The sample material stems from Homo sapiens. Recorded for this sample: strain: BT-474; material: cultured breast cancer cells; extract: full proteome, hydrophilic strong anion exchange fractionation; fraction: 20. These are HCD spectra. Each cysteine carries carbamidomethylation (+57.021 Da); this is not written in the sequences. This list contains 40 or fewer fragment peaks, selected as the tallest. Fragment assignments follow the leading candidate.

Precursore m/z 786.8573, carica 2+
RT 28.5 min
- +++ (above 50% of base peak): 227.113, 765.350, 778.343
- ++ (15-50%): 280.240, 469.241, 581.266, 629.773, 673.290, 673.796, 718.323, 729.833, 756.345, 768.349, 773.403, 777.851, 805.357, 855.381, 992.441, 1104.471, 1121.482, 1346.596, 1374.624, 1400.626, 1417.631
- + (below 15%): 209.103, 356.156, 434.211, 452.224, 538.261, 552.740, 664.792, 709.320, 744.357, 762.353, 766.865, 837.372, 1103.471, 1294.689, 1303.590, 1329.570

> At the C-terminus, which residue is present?
Histidine, i.e. H.

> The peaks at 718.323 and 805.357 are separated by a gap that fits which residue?
The separation is 87.034, consistent with serine (S) at residue mass 87.032.

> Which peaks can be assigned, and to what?
y2+ = 227.11, prec-NH3++ = 778.34, b13+ = 1417.63, b12++ = 673.80, y9+ = 992.44, y7+ = 768.35, y8+ = 855.38, prec-H2O++ = 777.85, b5+ = 581.27, b12+ = 1346.60, y12++ = 673.29, b7+ = 805.36, b10+ = 1104.47, y4+ = 469.24, y10+ = 1121.48, y13++ = 729.83, b6+ = 718.32, y11++ = 629.77, y3+ = 356.16, b4+ = 452.22, b13++ = 709.32, b10++ = 552.74, y10-H2O+ = 1103.47, b4-H2O+ = 434.21, y2-H2O+ = 209.10, b12-H2O++ = 664.79, y8-H2O+ = 837.37

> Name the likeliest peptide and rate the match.
* [Carbamyl]-AISHEHSPSDLEAH (99%)

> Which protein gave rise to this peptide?
Serine/threonine-protein phosphatase 2A 65 kDa regulatory subunit A alpha isoform (PPP2R1A, P30153), residues 114 to 127.

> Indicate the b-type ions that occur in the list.
b4, b5, b6, b7, b10, b12 and b13.